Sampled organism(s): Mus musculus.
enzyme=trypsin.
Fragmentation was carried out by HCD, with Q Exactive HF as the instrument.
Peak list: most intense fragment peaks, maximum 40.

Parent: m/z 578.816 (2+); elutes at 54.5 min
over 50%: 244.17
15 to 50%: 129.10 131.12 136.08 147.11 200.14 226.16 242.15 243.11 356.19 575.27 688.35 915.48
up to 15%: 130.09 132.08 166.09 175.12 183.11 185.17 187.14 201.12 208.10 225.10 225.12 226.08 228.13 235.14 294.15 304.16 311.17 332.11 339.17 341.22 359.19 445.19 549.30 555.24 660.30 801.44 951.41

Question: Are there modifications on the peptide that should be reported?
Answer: No modifications to list.

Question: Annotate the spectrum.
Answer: y1-H2O = 129.10, y1-NH3 = 130.09, y1 = 147.11, int. LS-H2O = 183.11, int. NI-CO = 200.14, int. LS = 201.12, b2-NH3 = 225.12, y2-H2O = 226.16, int. NI = 228.13, b2 = 242.15, int. QN = 243.11, y2 = 244.17, int. SED = 332.11, b3-NH3 = 339.17, int. NIL = 341.22, b3 = 356.19, y3 = 359.19, int. LSED = 445.19, y5 = 575.27, y6 = 688.35, y7 = 801.44, y8 = 915.48

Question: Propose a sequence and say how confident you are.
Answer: IQNILSEDPK
Estimated confidence: high
Lower-ranked matches: -